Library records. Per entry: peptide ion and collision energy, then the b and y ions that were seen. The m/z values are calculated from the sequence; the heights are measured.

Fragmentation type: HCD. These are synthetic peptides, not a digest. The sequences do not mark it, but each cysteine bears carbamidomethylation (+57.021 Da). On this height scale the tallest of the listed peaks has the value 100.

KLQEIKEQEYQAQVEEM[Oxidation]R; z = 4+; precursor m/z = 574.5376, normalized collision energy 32
    175.119 [18] (y1)
    242.186 [5] (b2)
    322.154 [15] (y2)
    340.158 [9] (y5²⁺)
    370.245 [11] (b3)
    451.197 [36] (y3)
    499.287 [21] (b4)
    563.809 [49] (b9²⁺)
    580.240 [100] (y4)
    612.372 [54] (b5)
    645.340 [41] (b10²⁺)
    679.308 [94] (y5)
    709.370 [29] (b11²⁺)
    740.466 [7] (b6)
    744.888 [31] (b12²⁺)
    807.367 [21] (y6)
    808.918 [13] (b13²⁺)
    878.404 [12] (y7)
    997.568 [3] (b8)

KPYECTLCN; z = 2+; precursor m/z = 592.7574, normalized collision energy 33
    133.061 [89] (y1)
    226.155 [12] (b2)
    293.091 [100] (y2)
    339.649 [1] (b5²⁺)
    389.218 [8] (b3)
    390.173 [17] (b6²⁺)
    406.175 [4] (y3)
    446.715 [2] (b7²⁺)
    507.223 [2] (y4)
    518.261 [10] (b4)
    678.292 [10] (b5)
    779.339 [38] (b6)
    892.423 [70] (b7)
    1052.454 [16] (b8)

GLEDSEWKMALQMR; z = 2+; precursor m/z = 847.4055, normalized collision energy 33
    171.113 [27] (b2)
    175.119 [26] (y1)
    300.155 [7] (b3)
    306.159 [7] (y2)
    415.182 [11] (b4)
    434.218 [13] (y3)
    502.214 [7] (b5)
    532.281 [7] (y8²⁺)
    547.302 [25] (y4)
    618.339 [49] (y5)
    640.318 [22] (y10²⁺)
    697.831 [19] (y11²⁺)
    749.380 [100] (y6)
    762.353 [27] (y12²⁺)
    817.336 [4] (b7)
    818.895 [5] (y13²⁺)
    877.475 [87] (y7)
    1063.554 [73] (y8)
    1076.472 [6] (b9)
    1147.509 [6] (b10)
    1192.597 [22] (y9)
    1279.629 [26] (y10)
    1394.656 [20] (y11)
    1523.698 [8] (y12)

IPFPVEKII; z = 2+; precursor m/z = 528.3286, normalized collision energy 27
    132.102 [9] (y1)
    211.144 [39] (b2)
    245.186 [15] (y2)
    349.726 [26] (y6²⁺)
    358.213 [23] (b3)
    373.281 [5] (y3)
    406.239 [18] (b7²⁺)
    423.260 [27] (y7²⁺)
    455.265 [4] (b4)
    462.781 [26] (b8²⁺)
    471.787 [84] (y8²⁺)
    502.324 [6] (y4)
    554.334 [3] (b5)
    601.392 [3] (y5)
    683.376 [10] (b6)
    698.445 [100] (y6)
    811.471 [44] (b7)
    845.513 [36] (y7)
    924.555 [9] (b8)
    942.566 [20] (y8)

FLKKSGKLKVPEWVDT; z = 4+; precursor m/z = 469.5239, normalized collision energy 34
    120.066 [100] (y1)
    235.092 [18] (y2)
    261.160 [13] (b2)
    344.231 [3] (b9³⁺)
    377.253 [9] (b10³⁺)
    389.255 [3] (b3)
    395.253 [7] (b7²⁺)
    409.604 [5] (b11³⁺)
    451.795 [3] (b8²⁺)
    452.618 [13] (b12³⁺)
    514.645 [17] (b13³⁺)
    515.842 [9] (b9²⁺)
    517.350 [5] (b4)
    547.668 [3] (b14³⁺)
    565.376 [17] (b10²⁺)
    586.010 [1] (b15³⁺)
    604.382 [4] (b5)
    613.903 [3] (b11²⁺)
    661.403 [1] (b6)
    678.424 [22] (b12²⁺)
    771.464 [18] (b13²⁺)
    789.498 [2] (b7)
    902.582 [3] (b8)
    1030.677 [1] (b9)
    1129.746 [5] (b10)

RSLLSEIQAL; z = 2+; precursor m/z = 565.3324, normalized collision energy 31
    132.102 [17] (y1)
    203.139 [23] (y2)
    331.198 [3] (y3)
    343.695 [3] (b6²⁺)
    357.224 [2] (b3)
    400.237 [8] (b7²⁺)
    464.267 [2] (b8²⁺)
    470.309 [12] (b4)
    499.785 [7] (b9²⁺)
    557.341 [7] (b5)
    686.383 [100] (b6)
    799.467 [46] (b7)
    927.526 [46] (b8)
    998.563 [11] (b9)

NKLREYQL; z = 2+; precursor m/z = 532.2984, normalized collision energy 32
    132.102 [13] (y1)
    260.160 [7] (y2)
    321.190 [3] (b5²⁺)
    356.229 [8] (b3)
    402.722 [17] (b6²⁺)
    411.229 [36] (y6²⁺)
    423.224 [1] (y3)
    466.751 [34] (b7²⁺)
    475.277 [15] (y7²⁺)
    512.330 [6] (b4)
    641.373 [12] (b5)
    708.367 [37] (y5)
    804.436 [52] (b6)
    821.452 [100] (y6)
    932.495 [19] (b7)
    949.547 [5] (y7)

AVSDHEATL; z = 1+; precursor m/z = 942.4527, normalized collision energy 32
    171.113 [4] (b2)
    510.231 [60] (b5)
    570.288 [19] (y5)
    639.273 [100] (b6)
    710.310 [61] (b7)
    772.347 [8] (y7)
    811.358 [19] (b8)
    871.416 [3] (y8)

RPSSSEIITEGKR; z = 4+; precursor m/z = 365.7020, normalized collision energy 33
    175.119 [33] (y1)
    180.621 [4] (y3²⁺)
    245.143 [1] (y4²⁺)
    254.161 [24] (b2)
    295.666 [20] (y5²⁺)
    303.214 [3] (y2)
    341.193 [13] (b3)
    352.208 [17] (y6²⁺)
    360.235 [38] (y3)
    408.751 [4] (y7²⁺)
    428.225 [17] (b4)
    429.230 [2] (b12³⁺)
    489.278 [31] (y4)
    515.257 [15] (b5)
    590.326 [100] (y5)
    644.300 [22] (b6)
    703.410 [29] (y6)
    816.494 [4] (y7)

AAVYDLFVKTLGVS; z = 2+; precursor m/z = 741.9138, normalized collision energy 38
    106.050 [13] (y1)
    143.081 [76] (b2)
    205.118 [15] (y2)
    242.150 [100] (b3)
    262.140 [5] (y3)
    405.213 [5] (b4)
    520.240 [14] (b5)
    604.366 [35] (y6)
    633.324 [9] (b6)
    703.435 [14] (y7)
    780.393 [8] (b7)
    850.503 [8] (y8)
    879.461 [4] (b8)
    963.587 [3] (y9)
    1078.614 [2] (y10)
    1108.604 [6] (b10)
    1241.678 [2] (y11)
    1278.709 [3] (b12)

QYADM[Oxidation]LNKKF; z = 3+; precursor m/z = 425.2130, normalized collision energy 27
    166.086 [24] (y1)
    268.663 [2] (y4²⁺)
    292.129 [1] (b2)
    294.181 [13] (y2)
    325.205 [3] (y5²⁺)
    398.723 [23] (y6²⁺)
    422.276 [6] (y3)
    456.236 [42] (y7²⁺)
    490.729 [2] (b8²⁺)
    491.755 [100] (y8²⁺)
    536.319 [11] (y4)
    554.776 [17] (b9²⁺)
    573.287 [11] (y9²⁺)
    649.403 [7] (y5)
    796.439 [2] (y6)
    911.466 [1] (y7)

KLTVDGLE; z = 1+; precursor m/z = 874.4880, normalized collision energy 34
    148.060 [17] (y1)
    242.186 [45] (b2)
    261.145 [12] (y2)
    318.166 [5] (y3)
    343.234 [52] (b3)
    433.193 [14] (y4)
    442.302 [59] (b4)
    532.261 [7] (y5)
    557.329 [100] (b5)
    614.351 [19] (b6)
    633.309 [11] (y6)
    727.435 [63] (b7)
    746.393 [5] (y7)

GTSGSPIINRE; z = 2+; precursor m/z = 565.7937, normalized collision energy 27
    159.076 [6] (b2)
    246.108 [1] (b3)
    303.130 [2] (b4)
    304.162 [2] (y2)
    371.216 [35] (y6²⁺)
    390.162 [14] (b5)
    414.732 [5] (y7²⁺)
    418.204 [12] (y3)
    486.759 [4] (y9²⁺)
    531.289 [15] (y4)
    537.283 [1] (y10²⁺)
    600.299 [2] (b7)
    644.373 [6] (y5)
    713.383 [1] (b8)
    741.425 [100] (y6)
    828.457 [10] (y7)
    885.479 [13] (y8)
    972.511 [14] (y9)